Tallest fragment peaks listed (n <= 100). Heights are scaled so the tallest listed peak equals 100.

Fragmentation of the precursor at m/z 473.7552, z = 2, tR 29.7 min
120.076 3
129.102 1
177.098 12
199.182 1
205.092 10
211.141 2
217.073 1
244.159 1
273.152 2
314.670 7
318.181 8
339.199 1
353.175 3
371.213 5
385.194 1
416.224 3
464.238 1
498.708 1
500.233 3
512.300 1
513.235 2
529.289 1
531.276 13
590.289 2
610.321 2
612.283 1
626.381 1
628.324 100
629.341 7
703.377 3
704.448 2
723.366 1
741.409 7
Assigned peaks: {"y4+": 416.22, "y6+": 590.29, "b5+": 531.28, "b6+": 628.32, "b6++": 314.67, "b3-H2O+": 339.20, "b6-H2O+": 610.32}
Assignment: TVRSSPGSR
Probability correct: 0.45
Next best: GFLPPASEK picked at isotope +1 (confidence 0.20)
Another sequence also explains some of the peaks.

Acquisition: Digestion enzyme: trypsin.